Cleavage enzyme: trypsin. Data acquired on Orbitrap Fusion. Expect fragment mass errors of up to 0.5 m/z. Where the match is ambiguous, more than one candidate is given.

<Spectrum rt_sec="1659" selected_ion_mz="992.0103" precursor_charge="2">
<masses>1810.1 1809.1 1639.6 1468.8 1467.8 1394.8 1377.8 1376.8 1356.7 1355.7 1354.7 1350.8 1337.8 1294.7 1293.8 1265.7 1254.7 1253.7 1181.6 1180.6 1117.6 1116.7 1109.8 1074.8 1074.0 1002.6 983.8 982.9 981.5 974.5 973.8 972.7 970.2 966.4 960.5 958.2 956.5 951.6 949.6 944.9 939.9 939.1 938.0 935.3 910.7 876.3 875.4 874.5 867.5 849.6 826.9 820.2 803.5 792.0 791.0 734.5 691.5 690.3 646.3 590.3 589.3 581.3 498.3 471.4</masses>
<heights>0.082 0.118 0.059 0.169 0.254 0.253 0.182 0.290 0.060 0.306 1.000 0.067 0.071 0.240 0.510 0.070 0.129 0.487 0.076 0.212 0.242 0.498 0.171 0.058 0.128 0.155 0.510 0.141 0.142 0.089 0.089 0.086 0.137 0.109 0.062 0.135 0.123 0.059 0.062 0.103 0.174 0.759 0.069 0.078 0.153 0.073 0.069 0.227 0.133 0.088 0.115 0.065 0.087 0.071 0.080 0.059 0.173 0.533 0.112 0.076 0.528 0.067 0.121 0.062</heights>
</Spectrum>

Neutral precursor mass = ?
Neutral mass: 1982.006 Da; formula: (m/z − 1.00728) × 2.

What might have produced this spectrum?
#1 MTVALITHNQAITPMADR (99%)

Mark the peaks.
1354.7 = y12, 690.3 = y6, 589.3 = y5, 1293.8 = b12, 1116.7 = y10, 1253.7 = y11, 1355.7 = y12 13C, 1376.8 = b13-18, 1467.8 = y13, 1394.8 = b13, 1117.6 = y10 13C, 1294.7 = b12 13C, 874.5 = y8, 1180.6 = b11, 1109.8 = b10, 1468.8 = y13 13C, 1002.6 = y9, 981.5 = b9, 982.9 = prec-18(2+), 867.5 = b8, 1254.7 = y11 13C, 498.3 = b5-18, 1809.1 = b17, 849.6 = b8-18, 803.5 = y7, 1810.1 = b17 13C, 791.0 = y14(2+), 1181.6 = b11 13C, 590.3 = y5 13C, 1337.8 = y12-17, 1265.7 = a12, 875.4 = y8 13C, 734.5 = y13(2+)

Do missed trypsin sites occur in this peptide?
Zero missed sites.

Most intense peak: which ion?
m/z 1354.7 corresponds to y12, i.e. the last 12 residues (THNQAITPMADR), charge 1+.

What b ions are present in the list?
b8, b9, b10, b11, b12, b13 and b17.

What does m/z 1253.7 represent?
For m/z 1253.7, the assignment is y11: the last 11 residues (HNQAITPMADR), charge 1+.